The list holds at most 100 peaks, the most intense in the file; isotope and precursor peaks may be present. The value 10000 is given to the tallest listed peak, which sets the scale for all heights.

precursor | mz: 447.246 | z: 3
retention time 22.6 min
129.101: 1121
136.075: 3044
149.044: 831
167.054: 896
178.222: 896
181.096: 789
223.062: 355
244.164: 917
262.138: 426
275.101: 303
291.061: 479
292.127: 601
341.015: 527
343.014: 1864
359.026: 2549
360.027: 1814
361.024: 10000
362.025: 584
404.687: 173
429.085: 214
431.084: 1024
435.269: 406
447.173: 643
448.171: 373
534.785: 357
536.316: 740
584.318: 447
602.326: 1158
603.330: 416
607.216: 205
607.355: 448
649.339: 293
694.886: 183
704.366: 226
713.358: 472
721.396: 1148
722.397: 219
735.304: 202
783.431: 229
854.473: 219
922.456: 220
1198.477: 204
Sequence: ATVDVAGHTVIEK
Certainty: 90%
Calculated mass: 1338.7143 Da | Share of listed intensity explained: 9% | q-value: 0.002 | Protein match: KanY protein (MSMEI_6117, I7FUI2) | Residues the ladder does not order: A1-T2, D4-V5, G7-K13
Assigned peaks: 129.101 -> y1-18, 244.164 -> a3, 534.785 -> y10^2, 584.318 -> y11^2, 783.431 -> y7, 854.473 -> y8

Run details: Material from Mycolicibacterium smegmatis was analysed. FLAG pull-downs were used to find interaction partners of the essential transcription factor CarD and of ApeB in Mycobacterium smegmatis. Eluates from CarD-FLAG, ApeB-FLAG and untagged wild-type strains were analysed at exponential and stationary growth phase, one run each. Peptides were produced with trypsin as the protease. Fragment spectra were generated by HCD and measured on Orbitrap Fusion Lumos.